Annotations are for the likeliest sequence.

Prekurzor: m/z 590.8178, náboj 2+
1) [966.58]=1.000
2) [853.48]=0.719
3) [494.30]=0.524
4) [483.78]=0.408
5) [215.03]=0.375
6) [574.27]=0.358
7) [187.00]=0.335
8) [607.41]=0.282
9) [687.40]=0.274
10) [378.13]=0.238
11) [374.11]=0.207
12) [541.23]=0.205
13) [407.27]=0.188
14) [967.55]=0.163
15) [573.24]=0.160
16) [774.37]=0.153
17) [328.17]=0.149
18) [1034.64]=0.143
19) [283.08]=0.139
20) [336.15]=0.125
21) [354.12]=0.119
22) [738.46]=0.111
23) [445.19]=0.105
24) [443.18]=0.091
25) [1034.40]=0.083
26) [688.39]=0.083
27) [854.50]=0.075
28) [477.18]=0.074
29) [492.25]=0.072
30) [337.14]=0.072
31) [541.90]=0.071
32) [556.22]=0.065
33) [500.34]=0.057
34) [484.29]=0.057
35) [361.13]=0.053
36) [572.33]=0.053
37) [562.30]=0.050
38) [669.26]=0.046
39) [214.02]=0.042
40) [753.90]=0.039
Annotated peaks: 966.58 is y8 | 853.48 is y7 | 494.30 is y4 | 483.78 is y8^2 | 215.03 is b2 | 574.27 is b5 | 187.00 is a2 | 607.41 is y5 | 687.40 is b6 | 407.27 is y3 | 967.55 is y8 13C | 774.37 is b7 | 328.17 is b3 | 1034.64 is b9 | 738.46 is y6 | 443.18 is b4 | 688.39 is b6 13C | 854.50 is y7 13C | 477.18 is y4-NH3 | 556.22 is b5-H2O | 669.26 is b6-H2O
Peptide: DVIDMLSFLK (almost certain)
Modifications: none; Molecular formula: C54H89N11O16S; Calculated monoisotopic mass: 1179.6209 Da; Error: +0.1 ppm; Explained intensity: 74%; Backbone bonds with an ion: 7 of 9; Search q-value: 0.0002; Measured neutral mass: 1179.621 Da

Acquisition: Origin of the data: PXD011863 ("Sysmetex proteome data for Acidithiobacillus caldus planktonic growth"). The sample material stems from Acidithiobacillus caldus. Sample details: material: planktonic cells. The peptides result from digestion with trypsin. Instrument used: LTQ Orbitrap Elite. Fragment tolerance: 0.5 m/z.